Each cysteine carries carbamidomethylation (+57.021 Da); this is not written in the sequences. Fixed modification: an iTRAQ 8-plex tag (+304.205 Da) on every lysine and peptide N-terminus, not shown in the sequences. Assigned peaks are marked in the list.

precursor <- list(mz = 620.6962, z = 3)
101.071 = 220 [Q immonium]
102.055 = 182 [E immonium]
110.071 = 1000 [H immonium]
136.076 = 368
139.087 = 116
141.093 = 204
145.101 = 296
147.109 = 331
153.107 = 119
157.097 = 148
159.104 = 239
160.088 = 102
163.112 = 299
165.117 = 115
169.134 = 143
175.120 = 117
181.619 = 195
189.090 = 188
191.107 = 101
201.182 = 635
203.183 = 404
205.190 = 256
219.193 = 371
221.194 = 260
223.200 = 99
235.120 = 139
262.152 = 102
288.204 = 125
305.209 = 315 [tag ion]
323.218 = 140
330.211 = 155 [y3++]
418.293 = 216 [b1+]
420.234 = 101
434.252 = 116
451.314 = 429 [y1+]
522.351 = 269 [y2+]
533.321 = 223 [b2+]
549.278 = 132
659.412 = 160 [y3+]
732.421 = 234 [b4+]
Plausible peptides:
1. LDAQVQELHAK - 99%
Modifications: only the fixed ones | Calculated monoisotopic mass: 1859.0726 Da | Error: -3.1 ppm | Matched intensity: 36% | Bond coverage: 6 of 10 | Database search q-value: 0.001 | Precursor neutral mass: 1859.067 Da | Stretches of unproven order: A3-Q4, V5-L8

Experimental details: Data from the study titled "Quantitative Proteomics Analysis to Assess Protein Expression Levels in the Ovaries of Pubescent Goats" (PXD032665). Origin (species): Capra hircus. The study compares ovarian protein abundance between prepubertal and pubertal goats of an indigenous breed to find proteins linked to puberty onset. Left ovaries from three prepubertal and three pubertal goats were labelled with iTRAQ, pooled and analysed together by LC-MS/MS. Sample conditions: strain: Anhui white goat; material: ovary; itraq mix: prepubertal and pubertal ovaries. Digestion protease: trypsin. Data were collected on Q Exactive HF.